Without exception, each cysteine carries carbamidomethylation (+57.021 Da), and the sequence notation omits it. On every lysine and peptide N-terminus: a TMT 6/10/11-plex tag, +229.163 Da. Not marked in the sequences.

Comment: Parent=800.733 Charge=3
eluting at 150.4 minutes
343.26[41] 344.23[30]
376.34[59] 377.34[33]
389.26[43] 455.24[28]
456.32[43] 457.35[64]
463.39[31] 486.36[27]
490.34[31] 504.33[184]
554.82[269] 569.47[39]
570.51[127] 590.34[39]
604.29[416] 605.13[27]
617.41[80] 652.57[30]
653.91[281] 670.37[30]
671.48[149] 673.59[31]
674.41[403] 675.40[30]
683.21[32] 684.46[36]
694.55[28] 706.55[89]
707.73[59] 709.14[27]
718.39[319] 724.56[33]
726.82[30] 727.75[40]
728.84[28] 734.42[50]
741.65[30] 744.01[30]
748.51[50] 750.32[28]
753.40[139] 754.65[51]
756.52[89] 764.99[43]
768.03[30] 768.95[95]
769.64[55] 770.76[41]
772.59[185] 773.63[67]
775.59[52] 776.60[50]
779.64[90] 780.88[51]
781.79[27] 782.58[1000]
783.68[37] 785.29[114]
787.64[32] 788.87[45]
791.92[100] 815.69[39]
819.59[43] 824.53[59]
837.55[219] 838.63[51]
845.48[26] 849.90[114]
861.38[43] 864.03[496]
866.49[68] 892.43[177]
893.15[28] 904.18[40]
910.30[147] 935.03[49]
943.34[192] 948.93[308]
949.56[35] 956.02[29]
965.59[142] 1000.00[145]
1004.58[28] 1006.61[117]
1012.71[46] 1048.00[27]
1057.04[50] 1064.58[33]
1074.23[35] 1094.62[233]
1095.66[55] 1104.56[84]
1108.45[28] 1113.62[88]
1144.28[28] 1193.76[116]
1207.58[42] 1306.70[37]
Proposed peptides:
#1 HN[+0.9840]GVDPEEVVEQYGIDTIR (90%)
Modified residues: deamidation on N2
Calculated mass: 2399.1808 Da
Matched intensity: 58%
Backbone bonds with an ion: 12 of 18
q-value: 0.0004
Source protein: Leucine--tRNA ligase, mitochondrial (LARS2, Q15031)
Location: 645-663
Protein's organism: Homo sapiens
Observed mass: 2399.177 Da
Fragment ions: 389.26 y3, 504.33 y4, 617.41 y5, 674.41 y6, 837.55 y7, 965.59 y8, 1094.62 y9, 1193.76 y10, 824.53 y14++, 753.40 b5, 554.82 b8++, 1207.58 b9, 604.29 b9++, 1306.70 b10, 653.91 b10++, 718.39 b11++, 782.58 b12++, 864.03 b13++, 892.43 b14++, 948.93 b15++, 1006.61 b16++, 1057.04 b17++, 1113.62 b18++, 486.36 y4-H2O, 1104.56 b18-H2O++, 675.40 y6 13C, 838.63 y7 13C, 1095.66 y9 13C

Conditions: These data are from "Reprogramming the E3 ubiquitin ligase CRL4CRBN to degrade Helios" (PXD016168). The origin of the sample is Homo sapiens. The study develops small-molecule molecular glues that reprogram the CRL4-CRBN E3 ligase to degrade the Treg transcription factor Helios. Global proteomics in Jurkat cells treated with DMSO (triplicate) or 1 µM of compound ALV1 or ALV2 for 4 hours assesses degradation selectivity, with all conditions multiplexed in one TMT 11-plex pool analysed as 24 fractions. enzyme=trypsin. Fragmentation was carried out by CID, with Orbitrap Fusion Lumos as the instrument. Fragment masses are of low resolution, good to about 0.5 m/z.